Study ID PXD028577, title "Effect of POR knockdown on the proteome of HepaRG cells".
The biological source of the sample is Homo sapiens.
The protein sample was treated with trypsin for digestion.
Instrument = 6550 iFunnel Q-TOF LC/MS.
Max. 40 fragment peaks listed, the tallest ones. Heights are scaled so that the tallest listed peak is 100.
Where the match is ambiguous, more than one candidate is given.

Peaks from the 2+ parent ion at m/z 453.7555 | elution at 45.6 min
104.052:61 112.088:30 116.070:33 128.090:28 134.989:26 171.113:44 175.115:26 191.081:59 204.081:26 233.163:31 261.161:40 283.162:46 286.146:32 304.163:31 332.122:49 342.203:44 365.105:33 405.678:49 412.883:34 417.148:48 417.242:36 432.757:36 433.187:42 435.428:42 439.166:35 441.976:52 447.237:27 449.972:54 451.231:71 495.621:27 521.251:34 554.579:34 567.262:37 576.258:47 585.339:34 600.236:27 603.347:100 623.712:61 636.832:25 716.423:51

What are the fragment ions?
175.115 is y1, 417.242 is y3, 716.423 is y6, 191.081 is b1, 304.163 is b2, 603.347 is b5, 286.146 is y2-H2O, 585.339 is b5-H2O

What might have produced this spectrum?
[Carbamyl]-FLSVLER (90%)

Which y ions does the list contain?
y1, y3 and y6.

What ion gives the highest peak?
m/z 603.347 represents b5, namely the first 5 residues (FLSVL), charge 1+.

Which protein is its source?
Epoxide hydrolase 1 (EPHX1, P07099), residues 448 to 454.

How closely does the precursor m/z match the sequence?
That is an error of -0.7 ppm, since the calculated m/z is 453.7558.